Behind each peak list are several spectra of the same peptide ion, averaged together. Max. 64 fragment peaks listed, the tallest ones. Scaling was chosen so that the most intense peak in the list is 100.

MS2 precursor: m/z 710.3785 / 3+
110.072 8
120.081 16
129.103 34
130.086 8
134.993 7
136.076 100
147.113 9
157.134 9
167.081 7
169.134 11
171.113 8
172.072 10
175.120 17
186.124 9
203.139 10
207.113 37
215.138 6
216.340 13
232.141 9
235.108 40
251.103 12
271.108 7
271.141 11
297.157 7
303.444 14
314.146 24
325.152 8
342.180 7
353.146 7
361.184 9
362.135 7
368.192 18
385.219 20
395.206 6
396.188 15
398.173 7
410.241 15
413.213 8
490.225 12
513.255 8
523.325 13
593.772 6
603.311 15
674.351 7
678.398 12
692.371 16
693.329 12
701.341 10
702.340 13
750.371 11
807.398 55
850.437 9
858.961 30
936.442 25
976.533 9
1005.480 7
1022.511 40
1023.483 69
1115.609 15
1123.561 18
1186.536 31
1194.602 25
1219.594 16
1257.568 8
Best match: AANGVPVVNIATPNGAGISHNR
Chance of being right: 0.90
Alternatives: n/a
Mods: none
Formula: C90H149N31O29
Theoretical neutral mass: 2128.1137 Da
Share of listed intensity explained: 28%
Bond coverage: 8 of 21
Order not fixed by the main ion series: A1-G4, P6-I10, P13-A16, G17-I18, S19-N21
Interpreted peaks:
mz,ion
110.072,imm H
175.120,y(1)
271.141,NGV internal
314.146,b(4)
342.180,y(6) 2+
368.192,NGVP internal
385.219,a(5)
395.206,b(5)-H2O
396.188,b(5)-NH3
410.241,PVVN internal
413.213,b(5)
513.255,y(4)
523.325,PVVNI internal
850.437,y(17)-NH3 2+
858.961,y(17) 2+
1005.480,y(10)-NH3
1022.511,y(10)
1123.561,y(11)
1194.602,y(12)

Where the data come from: Sample: Escherichia coli. Fragmentation = HCD.